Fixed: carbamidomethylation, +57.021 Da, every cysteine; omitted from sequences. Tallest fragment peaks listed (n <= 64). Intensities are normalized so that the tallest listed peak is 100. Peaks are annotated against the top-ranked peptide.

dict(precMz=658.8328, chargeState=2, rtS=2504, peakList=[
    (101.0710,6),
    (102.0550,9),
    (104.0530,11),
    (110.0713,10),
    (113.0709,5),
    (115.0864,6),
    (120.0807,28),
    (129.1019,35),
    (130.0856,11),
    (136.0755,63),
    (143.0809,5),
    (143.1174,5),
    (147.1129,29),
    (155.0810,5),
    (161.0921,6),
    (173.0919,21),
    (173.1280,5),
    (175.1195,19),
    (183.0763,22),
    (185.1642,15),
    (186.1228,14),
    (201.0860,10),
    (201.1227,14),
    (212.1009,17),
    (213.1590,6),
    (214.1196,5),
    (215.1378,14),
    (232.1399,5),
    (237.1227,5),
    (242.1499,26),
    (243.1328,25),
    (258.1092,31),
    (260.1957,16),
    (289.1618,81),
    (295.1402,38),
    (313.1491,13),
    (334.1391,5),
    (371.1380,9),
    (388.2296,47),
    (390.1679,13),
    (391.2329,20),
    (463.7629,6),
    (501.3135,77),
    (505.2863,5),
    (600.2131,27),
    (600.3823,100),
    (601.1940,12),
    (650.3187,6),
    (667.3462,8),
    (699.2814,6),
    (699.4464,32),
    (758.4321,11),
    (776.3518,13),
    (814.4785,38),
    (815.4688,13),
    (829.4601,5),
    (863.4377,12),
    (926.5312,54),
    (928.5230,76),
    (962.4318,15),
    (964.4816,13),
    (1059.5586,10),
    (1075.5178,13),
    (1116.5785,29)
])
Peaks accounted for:
  175.1195 y1 +R
  232.1399 y2 +G
  289.1618 y3 +G
  388.2296 y4 +V
  501.3135 y5 +L
  600.3823 y6 +V
  699.4464 y7 +V
  814.4785 y8 +D
  928.5230 y9 +N
  1059.5586 y10 +M
  1116.5785 y11 +G
  201.0860 b2 +EA
  258.1092 b3 +G
  183.0763 b2-H2O
  371.1380 b4-H2O
  600.2131 b6-H2O
  601.1940 b6-NH3
  699.2814 b7-H2O
  102.0550 a1
  173.0919 a2
  650.3187 p-NH3^2+
  185.1642 internal-VL-CO
  213.1590 internal-VL
  214.1196 internal-VGG
  104.0530 immonium M
Best hit: EAGMNDVVLVGGR, confident, 99%
Mods: none
Intensity explained: 54%
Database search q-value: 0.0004
Measured neutral mass: 1315.651 Da

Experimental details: The digesting enzyme was trypsin.